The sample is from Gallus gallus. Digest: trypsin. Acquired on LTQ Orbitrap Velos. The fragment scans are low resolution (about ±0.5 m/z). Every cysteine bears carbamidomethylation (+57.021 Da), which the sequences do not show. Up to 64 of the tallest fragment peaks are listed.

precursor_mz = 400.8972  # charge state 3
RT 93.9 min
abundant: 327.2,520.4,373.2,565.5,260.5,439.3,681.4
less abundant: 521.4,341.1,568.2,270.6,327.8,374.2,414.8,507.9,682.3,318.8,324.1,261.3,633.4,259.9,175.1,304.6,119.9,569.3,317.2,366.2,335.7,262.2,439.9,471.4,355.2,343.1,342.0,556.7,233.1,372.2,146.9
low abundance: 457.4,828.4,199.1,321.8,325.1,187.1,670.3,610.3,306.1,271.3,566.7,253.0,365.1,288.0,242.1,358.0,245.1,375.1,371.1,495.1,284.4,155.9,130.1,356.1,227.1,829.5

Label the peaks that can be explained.
520.4 is y(4), 373.2 is y(3), 565.5 is y(9)++, 260.5 is y(4)++, 439.3 is y(7)++, 681.4 is b(6), 521.4 is y(4) iso1, 341.1 is b(6)++, 568.2 is b(5), 374.2 is y(3) iso1, 414.8 is b(7)++, 507.9 is y(8)++, 682.3 is b(6) iso1, 324.1 is b(3), 633.4 is y(5), 569.3 is b(5) iso1, 317.2 is y(5)++, 471.4 is b(8)++, 828.4 is b(7), 187.1 is b(2), 306.1 is b(3)-H2O, 130.1 is y(1)-NH3, 829.5 is b(7) iso1

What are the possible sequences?
ADHPFLFLIK (prob. 0.99)

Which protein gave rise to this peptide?
Ovalbumin-related protein X (SERPINB14C, P01013), residues 207 to 216; number of other genes with the same peptide: 1.

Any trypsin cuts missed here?
No site was missed.

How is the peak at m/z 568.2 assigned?
The m/z 568.2 peak is b(5), meaning the first 5 residues (ADHPF), charge 1+.